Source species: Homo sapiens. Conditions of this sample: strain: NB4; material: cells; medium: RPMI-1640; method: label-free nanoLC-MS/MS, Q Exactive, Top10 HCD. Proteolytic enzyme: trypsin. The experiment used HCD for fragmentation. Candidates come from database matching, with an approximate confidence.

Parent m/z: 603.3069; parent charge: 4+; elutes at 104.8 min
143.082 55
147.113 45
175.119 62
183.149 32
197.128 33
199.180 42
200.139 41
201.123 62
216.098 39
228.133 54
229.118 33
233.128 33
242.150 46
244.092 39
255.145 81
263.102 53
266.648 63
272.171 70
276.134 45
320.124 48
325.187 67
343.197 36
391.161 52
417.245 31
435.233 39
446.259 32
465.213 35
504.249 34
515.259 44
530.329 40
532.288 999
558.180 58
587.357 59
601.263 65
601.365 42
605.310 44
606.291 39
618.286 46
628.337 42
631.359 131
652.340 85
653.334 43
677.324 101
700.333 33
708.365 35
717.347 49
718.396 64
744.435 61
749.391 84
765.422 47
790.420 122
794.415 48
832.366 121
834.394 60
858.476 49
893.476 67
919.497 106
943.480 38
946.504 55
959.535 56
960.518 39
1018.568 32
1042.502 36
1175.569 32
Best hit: FDGALNVDLTEFQTNLVPYPR as its M+1 isotope (confidence 0.90)
PTMs: none | Elemental formula: C110H165N27O34 | Intensity explained: 56% | Backbone bonds with an ion: 15 of 20 | Measured neutral mass: 2409.198 Da (M+1 peak)
Explained peaks:
y1: 175.119
int(VP): 197.128
int(LN-CO): 200.139
int(DL-CO): 201.123
int(TN): 216.098
int(LN): 228.133
int(DL): 229.118
int(GAL): 242.150
int(DGA): 244.092
y2-NH3: 255.145
b2: 263.102
y4(2+): 266.648
y2: 272.171
int(FQ): 276.134
b3: 320.124
b4: 391.161
y3: 435.233
b5: 504.249
y4-NH3: 515.259
y4: 532.288
b6-NH3: 601.263
b6: 618.286
y5: 631.359
b7-NH3: 700.333
b7: 717.347
y6: 744.435
y7: 858.476
y8: 959.535
b11: 1175.569